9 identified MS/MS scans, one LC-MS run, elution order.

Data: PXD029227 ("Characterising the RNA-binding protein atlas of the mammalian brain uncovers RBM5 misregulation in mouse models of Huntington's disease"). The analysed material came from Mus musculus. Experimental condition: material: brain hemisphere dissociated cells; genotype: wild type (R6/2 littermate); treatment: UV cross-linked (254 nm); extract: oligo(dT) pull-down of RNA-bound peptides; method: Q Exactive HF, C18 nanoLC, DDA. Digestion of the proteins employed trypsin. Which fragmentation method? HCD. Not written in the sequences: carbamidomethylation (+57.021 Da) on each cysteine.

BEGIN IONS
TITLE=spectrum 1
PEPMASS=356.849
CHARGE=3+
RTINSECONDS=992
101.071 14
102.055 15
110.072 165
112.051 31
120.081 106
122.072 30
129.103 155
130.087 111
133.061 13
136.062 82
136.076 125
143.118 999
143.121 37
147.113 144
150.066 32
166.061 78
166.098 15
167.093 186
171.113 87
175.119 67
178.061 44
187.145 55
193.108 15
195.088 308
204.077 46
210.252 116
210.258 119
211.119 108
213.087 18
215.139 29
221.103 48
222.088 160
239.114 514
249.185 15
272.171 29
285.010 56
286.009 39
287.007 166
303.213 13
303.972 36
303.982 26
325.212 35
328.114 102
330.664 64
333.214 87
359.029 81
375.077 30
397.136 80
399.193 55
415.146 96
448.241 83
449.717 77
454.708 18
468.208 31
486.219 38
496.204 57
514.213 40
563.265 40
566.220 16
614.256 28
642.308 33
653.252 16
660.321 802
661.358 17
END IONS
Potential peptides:
1) GLTHPDDSVK (0.99)
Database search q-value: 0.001
Annotation:
143.118	a2
660.321	y6
239.114	int TH
110.072	immonium H
129.103	y1-H2O
147.113	y1
130.087	y1-NH3
211.119	int TH-CO
328.114	int PDD
415.146	int PDDS
333.214	y3
171.113	b2
448.241	y4
449.717	y8++
330.664	y6++
187.145	int LT-CO
399.193	y7++
221.103	int TH-H2O
514.213	int PDDSV
563.265	y5
642.308	y6-H2O
215.139	int LT
213.087	int PD

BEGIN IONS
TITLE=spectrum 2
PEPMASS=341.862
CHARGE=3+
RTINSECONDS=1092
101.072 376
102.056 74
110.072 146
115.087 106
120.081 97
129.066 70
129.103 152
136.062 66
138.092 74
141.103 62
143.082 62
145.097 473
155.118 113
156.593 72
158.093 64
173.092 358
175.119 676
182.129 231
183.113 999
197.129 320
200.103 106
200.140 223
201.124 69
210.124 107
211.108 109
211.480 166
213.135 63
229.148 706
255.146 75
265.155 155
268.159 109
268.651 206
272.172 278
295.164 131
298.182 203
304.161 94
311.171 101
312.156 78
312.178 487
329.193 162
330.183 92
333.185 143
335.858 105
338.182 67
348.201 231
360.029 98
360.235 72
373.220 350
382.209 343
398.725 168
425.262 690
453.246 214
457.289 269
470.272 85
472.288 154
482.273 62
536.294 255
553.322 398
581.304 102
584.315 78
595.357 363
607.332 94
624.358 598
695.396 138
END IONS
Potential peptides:
1) QVTAAQLHR (0.99)
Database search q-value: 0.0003
Annotation:
183.113	int VT-H2O
425.262	y3
175.119	y1
624.358	y5
312.178	y2
145.097	int TA-CO
553.322	y4
101.072	a1
173.092	int TA
382.209	b4-H2O
536.294	y4-NH3
348.201	y6++
200.140	a2
453.246	b5-H2O
268.651	y4-NH3++
398.725	y7++
110.072	immonium H
695.396	y6
211.108	b2-NH3
210.124	b2-H2O
200.103	int AQ
115.087	int AA-CO
335.858	precursor-H2O+++
581.304	b6-H2O
311.171	b3-H2O
607.332	y5-NH3
312.156	b3-NH3
156.593	y2++
201.124	int VT
158.093	y1-NH3
213.135	y3++
143.082	int AA

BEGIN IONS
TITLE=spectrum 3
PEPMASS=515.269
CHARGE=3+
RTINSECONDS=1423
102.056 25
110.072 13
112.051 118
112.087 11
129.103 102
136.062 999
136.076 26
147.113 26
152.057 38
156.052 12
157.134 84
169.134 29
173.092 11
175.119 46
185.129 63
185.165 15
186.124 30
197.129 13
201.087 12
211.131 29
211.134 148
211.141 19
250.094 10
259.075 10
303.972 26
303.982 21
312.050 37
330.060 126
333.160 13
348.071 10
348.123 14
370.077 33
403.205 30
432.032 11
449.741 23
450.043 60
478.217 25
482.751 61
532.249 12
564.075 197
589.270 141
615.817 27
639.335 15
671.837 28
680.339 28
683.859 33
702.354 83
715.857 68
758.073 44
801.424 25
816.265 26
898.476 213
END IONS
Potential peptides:
1) IAEM[+15.9949]GKPVLGENNR (0.99)
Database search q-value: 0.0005
Annotation:
898.476	y8
589.270	y5
157.134	a2
702.354	y6
715.857	y13++
185.129	b2
175.119	y1
683.859	y13-CH4SO++
403.205	y3
680.339	y12++
615.817	y11++
102.056	immonium E
801.424	y7
449.741	y8++
348.123	int AEM[+15.9949]
333.160	int M[+15.9949]GK
532.249	y4
112.087	immonium R-NH3

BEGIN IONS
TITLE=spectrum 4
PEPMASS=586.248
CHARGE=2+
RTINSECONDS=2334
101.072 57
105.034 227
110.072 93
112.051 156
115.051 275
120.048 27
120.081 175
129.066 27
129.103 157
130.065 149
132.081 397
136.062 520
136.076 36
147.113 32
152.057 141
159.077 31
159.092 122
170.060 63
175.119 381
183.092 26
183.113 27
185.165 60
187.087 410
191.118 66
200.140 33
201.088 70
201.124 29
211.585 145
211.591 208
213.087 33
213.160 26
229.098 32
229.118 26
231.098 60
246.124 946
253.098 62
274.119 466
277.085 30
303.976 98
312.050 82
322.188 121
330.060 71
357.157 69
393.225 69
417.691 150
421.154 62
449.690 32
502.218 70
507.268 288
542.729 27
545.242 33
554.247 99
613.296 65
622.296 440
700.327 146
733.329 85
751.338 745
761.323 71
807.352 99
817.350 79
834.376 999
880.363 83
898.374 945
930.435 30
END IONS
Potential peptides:
1) SWM[+15.9949]EDNAFR (0.99)
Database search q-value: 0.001
Annotation:
834.376	y7-CH4SO
246.124	a2
898.374	y7
751.338	y6
274.119	b2
622.296	y5
175.119	y1
507.268	y4
120.081	immonium F
417.691	y7-CH4SO++
159.092	immonium W
322.188	y2
554.247	precursor-CH4SO++
733.329	y6-H2O
880.363	y7-H2O
393.225	y3
357.157	b3-CH4SO
421.154	b3
449.690	y7++
277.085	int M[+15.9949]E
542.729	y8++

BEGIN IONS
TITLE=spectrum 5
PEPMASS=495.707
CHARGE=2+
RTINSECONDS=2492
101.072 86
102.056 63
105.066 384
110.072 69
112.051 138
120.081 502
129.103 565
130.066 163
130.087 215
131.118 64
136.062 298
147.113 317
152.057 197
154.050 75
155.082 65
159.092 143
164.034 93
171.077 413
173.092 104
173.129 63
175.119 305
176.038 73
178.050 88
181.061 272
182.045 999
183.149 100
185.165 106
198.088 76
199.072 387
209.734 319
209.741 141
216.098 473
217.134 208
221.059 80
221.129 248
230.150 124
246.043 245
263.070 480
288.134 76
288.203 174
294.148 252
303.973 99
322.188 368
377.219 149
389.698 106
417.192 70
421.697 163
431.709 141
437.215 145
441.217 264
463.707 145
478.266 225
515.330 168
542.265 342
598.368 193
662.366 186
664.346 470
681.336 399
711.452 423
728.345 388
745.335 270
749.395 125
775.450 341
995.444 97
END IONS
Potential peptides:
1) DM[+15.9949]WTFM[+15.9949]K (0.99)
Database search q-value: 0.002
Annotation:
129.103	y1-H2O
120.081	immonium F
263.070	b2
664.346	y5-CH4SO
728.345	y5
199.072	b2-CH4SO
542.265	y4
147.113	y1
441.217	y3
294.148	y2
478.266	y4-CH4SO
130.087	y1-NH3
377.219	y3-CH4SO
463.707	precursor-CH4SO++
159.092	immonium W
230.150	y2-CH4SO

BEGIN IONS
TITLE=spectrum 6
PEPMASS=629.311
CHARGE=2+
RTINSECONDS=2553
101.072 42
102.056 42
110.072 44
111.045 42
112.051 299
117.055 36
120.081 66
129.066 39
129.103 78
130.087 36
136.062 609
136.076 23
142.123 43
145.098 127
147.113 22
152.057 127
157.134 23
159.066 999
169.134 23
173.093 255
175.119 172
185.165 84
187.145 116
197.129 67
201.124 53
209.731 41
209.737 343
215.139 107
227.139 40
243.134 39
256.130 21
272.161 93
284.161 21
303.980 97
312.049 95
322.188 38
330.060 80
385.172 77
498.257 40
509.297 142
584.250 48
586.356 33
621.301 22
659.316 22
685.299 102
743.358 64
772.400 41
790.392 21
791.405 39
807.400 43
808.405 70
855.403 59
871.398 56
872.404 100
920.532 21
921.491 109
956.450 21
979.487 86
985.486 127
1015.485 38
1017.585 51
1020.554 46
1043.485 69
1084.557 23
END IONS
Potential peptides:
1) LTSTGLTFM[+15.9949]DR (0.90)
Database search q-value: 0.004
Annotation:
175.119	y1
187.145	a2
215.139	b2
685.299	y5
979.487	y9-CH4SO
1043.485	y9
197.129	b2-H2O
120.081	immonium F
855.403	y7
584.250	y4
791.405	y7-CH4SO
621.301	y5-CH4SO
284.161	b3-H2O
956.450	y8

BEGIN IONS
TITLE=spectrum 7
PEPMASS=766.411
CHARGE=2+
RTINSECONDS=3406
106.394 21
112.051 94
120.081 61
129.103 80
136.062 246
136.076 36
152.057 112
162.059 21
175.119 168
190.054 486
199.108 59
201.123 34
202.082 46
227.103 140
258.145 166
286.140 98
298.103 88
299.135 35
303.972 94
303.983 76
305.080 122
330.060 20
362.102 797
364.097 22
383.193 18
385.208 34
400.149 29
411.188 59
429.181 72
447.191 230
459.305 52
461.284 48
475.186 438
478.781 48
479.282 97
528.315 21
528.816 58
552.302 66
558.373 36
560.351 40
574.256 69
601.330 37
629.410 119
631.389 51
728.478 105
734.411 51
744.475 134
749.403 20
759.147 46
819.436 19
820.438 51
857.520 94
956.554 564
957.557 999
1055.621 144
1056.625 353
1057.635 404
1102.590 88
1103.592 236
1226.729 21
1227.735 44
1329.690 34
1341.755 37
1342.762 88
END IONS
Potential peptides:
1) [+42.0106]-M[+15.9949]DGIVTEVAVGVKR (0.99)
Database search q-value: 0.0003
Annotation:
362.102	b3
190.054	b1
475.186	b4
1057.635	y10
447.191	a4
175.119	y1
305.080	b2
629.410	y6
728.478	y7
286.140	int DGI
857.520	y8
298.103	b3-CH4SO
1342.762	y13
574.256	b5
411.188	b4-CH4SO
459.305	y4
734.411	precursor-CH4SO++
1227.735	y12
558.373	y5
385.208	int DGIV
162.059	a1

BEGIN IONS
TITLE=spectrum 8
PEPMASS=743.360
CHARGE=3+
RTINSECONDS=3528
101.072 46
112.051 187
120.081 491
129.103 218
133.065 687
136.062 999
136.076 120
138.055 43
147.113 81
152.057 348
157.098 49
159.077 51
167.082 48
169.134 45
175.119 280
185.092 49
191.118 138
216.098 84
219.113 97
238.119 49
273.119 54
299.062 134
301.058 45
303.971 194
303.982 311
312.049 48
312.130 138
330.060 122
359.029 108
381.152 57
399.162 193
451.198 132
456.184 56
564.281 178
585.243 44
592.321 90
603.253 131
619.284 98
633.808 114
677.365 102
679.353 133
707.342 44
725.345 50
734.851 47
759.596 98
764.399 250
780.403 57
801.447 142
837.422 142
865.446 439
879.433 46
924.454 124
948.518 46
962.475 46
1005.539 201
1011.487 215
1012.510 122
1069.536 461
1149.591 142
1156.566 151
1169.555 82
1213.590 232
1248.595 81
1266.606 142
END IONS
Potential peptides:
1) AFAQSNPVFPSASSGTSFAAQR (0.99)
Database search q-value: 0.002
Annotation:
120.081	immonium F
175.119	y1
1011.487	y10
837.422	y8
1266.606	y13
191.118	a2
679.353	y6
924.454	y9
633.808	y13++
619.284	b6
219.113	b2
592.321	y5
1169.555	y12
1248.595	y13-H2O
780.403	y7
101.072	immonium Q
962.475	b9
707.342	y14++

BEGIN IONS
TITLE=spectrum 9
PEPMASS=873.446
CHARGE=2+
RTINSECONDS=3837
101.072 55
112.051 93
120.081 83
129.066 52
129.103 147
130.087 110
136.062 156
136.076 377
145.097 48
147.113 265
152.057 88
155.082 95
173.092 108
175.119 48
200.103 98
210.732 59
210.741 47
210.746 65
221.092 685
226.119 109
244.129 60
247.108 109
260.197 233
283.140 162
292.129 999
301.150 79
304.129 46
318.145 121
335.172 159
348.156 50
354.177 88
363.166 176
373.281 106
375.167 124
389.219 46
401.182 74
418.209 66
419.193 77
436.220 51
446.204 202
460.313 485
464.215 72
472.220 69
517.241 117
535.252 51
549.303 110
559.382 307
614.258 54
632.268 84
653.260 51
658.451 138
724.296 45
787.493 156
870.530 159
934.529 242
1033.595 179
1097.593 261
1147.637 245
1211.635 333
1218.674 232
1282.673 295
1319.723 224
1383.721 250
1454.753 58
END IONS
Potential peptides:
1) YGAATANYM[+15.9949]EVVSLLK (0.99)
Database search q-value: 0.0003
Annotation:
292.129	b3
221.092	b2
460.313	y4
136.076	immonium Y
1211.635	y10
559.382	y5
1282.673	y11
147.113	y1
1097.593	y9
1383.721	y12
1147.637	y10-CH4SO
934.529	y8
260.197	y2
1218.674	y11-CH4SO
1319.723	y12-CH4SO
446.204	b5-H2O
1033.595	y9-CH4SO
363.166	b4
335.172	a4
870.530	y8-CH4SO
787.493	y7
129.103	y1-H2O
658.451	y6
517.241	b6-H2O
549.303	y9++
130.087	y1-NH3
226.119	int AAT-H2O
173.092	int AT
373.281	y3
200.103	int GAA
155.082	int AT-H2O
632.268	b7-NH3
301.150	int GAAT
464.215	b5
244.129	int AAT
1454.753	y13
101.072	int GA-CO
129.066	int GA
436.220	a5
535.252	b6
145.097	int AT-CO